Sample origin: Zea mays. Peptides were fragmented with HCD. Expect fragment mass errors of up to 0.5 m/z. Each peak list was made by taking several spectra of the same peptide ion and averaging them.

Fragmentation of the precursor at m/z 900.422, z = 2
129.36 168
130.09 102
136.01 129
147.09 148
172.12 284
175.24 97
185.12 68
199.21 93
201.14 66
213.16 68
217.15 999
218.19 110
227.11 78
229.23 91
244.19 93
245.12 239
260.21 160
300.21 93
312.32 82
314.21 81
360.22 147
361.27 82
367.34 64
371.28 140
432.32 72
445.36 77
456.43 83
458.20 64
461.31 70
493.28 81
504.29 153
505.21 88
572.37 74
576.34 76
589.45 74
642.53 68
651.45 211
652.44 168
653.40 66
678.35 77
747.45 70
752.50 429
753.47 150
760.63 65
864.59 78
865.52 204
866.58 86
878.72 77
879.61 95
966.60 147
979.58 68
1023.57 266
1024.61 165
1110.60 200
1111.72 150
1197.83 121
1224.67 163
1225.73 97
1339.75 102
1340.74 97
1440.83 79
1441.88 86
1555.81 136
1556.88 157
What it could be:
- MIDTDNSGTITFDELK (0.99)
Modifications: none
Chemical formula: C76H122N18O30S
Calculated monoisotopic mass: 1798.8295 Da
Order not shown by the fragments: M1-I2, D13-E14
Fragment annotation: 147.09 = y1 +K | 260.21 = y2 +L | 504.29 = y4 +DE | 651.45 = y5 +F | 752.50 = y6 +T | 865.52 = y7 +I | 966.60 = y8 +T | 1023.57 = y9 +G | 1110.60 = y10 +S | 1224.67 = y11 +N | 1339.75 = y12 +D | 1440.83 = y13 +T | 1555.81 = y14 +D | 245.12 = b2 +MI | 360.22 = b3 +D | 461.31 = b4 +T | 576.34 = b5 +D | 130.09 = y1-NH3 | 371.28 = y3-H2O | 227.11 = b2-H2O | 217.15 = a2 | 753.47 = y6+i | 866.58 = y7+i | 1024.61 = y9+i | 1111.72 = y10+i | 1225.73 = y11+i | 1340.74 = y12+i | 1441.88 = y13+i | 1556.88 = y14+i